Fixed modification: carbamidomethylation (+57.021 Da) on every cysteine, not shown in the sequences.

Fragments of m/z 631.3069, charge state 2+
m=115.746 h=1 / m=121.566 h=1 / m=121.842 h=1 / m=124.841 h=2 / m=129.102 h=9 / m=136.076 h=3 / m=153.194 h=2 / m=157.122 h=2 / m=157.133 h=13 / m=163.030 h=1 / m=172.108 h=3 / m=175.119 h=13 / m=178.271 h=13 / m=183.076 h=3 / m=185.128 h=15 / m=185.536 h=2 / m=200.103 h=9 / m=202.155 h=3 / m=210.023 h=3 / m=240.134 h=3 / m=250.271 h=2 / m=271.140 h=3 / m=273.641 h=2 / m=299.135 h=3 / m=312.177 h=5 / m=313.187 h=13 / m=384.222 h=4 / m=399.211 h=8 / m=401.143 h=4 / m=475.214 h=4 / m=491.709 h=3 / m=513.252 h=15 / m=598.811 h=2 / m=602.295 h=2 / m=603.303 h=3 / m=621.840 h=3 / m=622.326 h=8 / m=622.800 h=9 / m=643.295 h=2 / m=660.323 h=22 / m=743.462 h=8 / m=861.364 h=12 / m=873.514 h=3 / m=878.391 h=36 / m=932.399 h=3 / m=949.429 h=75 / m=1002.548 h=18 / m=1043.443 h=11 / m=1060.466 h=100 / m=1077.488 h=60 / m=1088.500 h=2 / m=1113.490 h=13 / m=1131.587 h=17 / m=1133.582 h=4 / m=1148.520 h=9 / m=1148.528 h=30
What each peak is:
y1 175.119
y2 312.177
y3 399.211
y4 513.252
y5 660.323
y6 878.391
y7 949.429
y7++ 475.214
y8 1077.488
y9 1148.520
b2 185.128
b3 313.187
b4 384.222
b5 602.295
y5-NH3 643.295
y6-NH3 861.364
y7-NH3 932.399
y8-NH3 1060.466
a2 157.133
precursor-NH3++ 622.800
internal AQ-CO 172.108
internal AQ 200.103
internal AQA 271.140
Proposed peptide: LAQAW(+31.99)FNSHR
Match confidence: very likely, 90%
PTMs: dioxidation on W5
Calculated mass: 1260.6000 Da
Explained intensity: 70%
Source protein: PAT complex subunit CCDC47 (Ccdc47, Q9D024)
Location: 163-172
Order not shown by the fragments: none

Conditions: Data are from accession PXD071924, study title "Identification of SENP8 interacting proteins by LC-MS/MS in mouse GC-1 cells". Derived from Mus musculus. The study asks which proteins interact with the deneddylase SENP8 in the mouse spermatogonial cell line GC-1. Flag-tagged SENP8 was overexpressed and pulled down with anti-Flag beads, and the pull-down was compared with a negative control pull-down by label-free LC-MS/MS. Anti-Flag immunoprecipitation from transfected GC-1 cell lysates, SDS-PAGE, in-gel reduction, alkylation and tryptic digestion, C18 StageTip cleanup; nanoLC (Easy-nLC 1200) on Orbitrap Fusion Lumos, data-dependent HCD, label-free quantification. Experimental condition: strain: GC-1 spermatogonial cell line; material: cell lysate; extract: anti-Flag immunoprecipitation, in-gel digest. Digestion: trypsin. Measured on Orbitrap Fusion Lumos. Charge deconvolution was applied to those fragments whose charge was readable.